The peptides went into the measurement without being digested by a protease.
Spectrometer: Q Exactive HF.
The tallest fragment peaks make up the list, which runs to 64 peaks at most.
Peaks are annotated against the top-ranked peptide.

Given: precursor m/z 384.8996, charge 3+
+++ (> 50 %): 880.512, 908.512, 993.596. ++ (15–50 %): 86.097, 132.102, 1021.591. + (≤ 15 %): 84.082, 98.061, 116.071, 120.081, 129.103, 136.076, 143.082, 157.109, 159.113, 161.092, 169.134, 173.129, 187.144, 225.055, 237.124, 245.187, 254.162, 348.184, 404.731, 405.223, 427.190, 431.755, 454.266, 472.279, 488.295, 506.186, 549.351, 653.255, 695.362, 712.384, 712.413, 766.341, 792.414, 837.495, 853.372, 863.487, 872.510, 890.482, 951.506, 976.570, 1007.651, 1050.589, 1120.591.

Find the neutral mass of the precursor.
1151.677 Da, where the mass equals 3 times (m/z − 1.00728).

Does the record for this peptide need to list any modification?
No reportable modification.

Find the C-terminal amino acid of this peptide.
Residue: leucine or isoleucine (L/I).

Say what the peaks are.
y1+ = 132.102 | y2+ = 245.187 | b2+ = 254.162 | b6+ = 712.384 | b7++ = 405.223 | b8+ = 908.512 | b9+ = 1021.591 | b6-NH3+ = 695.362 | b6-NH3++ = 348.184 | b7-NH3+ = 792.414 | a8+ = 880.512 | a9+ = 993.596 | imm. L/I = 86.097

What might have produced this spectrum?
1) RPQSSRPVLL - firm, 99%

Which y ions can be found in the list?
y1 and y2.

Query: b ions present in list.
b2, b6, b7, b8 and b9.